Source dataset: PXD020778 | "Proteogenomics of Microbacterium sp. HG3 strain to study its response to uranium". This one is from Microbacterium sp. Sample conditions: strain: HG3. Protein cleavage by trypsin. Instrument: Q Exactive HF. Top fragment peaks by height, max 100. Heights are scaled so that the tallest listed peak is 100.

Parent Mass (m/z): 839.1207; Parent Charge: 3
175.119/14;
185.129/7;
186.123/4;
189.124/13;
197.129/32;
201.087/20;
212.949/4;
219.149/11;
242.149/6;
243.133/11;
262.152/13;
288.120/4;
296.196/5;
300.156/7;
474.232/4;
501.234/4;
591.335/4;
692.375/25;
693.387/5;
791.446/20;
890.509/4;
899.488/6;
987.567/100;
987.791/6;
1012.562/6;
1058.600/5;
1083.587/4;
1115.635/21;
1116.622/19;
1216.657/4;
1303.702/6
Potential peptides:
* GKASAELLELAESTGAPVVTTLMAR 99%
Modifications: none; Elemental formula: C108H187N29O37S; Calculated monoisotopic mass: 2514.3363 Da; Error: +1.6 ppm; Cleavages seen: 14 of 24; Order not fixed by the main ion series: G1-K2, A3-E9, T21-A24
Matched peaks: 175.119 [y1] | 185.129 [LA internal] | 186.123 [b2] | 197.129 [PV internal] | 201.087 [AE internal] | 243.133 [EL internal] | 288.120 [SAE internal] | 296.196 [PVV internal] | 591.335 [y5] | 692.375 [y6] | 791.446 [y7] | 890.509 [y8] | 899.488 [b9] | 987.567 [y9] | 1012.562 [b10] | 1058.600 [y10] | 1083.587 [b11] | 1115.635 [y11] | 1216.657 [y12] | 1303.702 [y13]